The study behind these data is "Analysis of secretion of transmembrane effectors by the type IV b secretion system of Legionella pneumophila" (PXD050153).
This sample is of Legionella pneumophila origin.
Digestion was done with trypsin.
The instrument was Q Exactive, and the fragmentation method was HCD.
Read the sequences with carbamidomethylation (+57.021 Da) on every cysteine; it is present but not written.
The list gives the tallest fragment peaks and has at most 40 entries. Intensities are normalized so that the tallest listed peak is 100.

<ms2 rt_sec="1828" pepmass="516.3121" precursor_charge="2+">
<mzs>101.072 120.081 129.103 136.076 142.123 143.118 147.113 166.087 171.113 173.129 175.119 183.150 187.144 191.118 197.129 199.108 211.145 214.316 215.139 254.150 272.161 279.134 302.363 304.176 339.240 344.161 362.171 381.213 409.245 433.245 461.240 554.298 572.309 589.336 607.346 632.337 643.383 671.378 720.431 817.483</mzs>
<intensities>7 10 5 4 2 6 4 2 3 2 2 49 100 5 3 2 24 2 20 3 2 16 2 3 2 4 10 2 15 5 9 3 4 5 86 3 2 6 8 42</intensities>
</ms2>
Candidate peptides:
1) TLPLPTYVK	0.99
PTMs: none; Monoisotopic mass: 1030.6063 Da; Explained intensity: 84%; Bond coverage: 5 of 8; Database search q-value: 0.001; Stretches of unproven order: T1-L2, P5-T6, Y7-V8
Annotated peaks: 129.103: y1-H2O; 136.076: immonium Y; 147.113: y1; 171.113: int. PT-CO; 183.150: int. LP-CO; 187.144: a2; 197.129: b2-H2O; 199.108: int. PT; 211.145: int. LP; 215.139: b2; 304.176: y5^2+; 344.161: int. PTY-H2O; 362.171: int. PTY; 409.245: y3; 461.240: int. PTYV; 572.309: int. PLPTY; 589.336: y5-H2O; 607.346: y5; 671.378: int. PLPTYV; 720.431: y6; 817.483: y7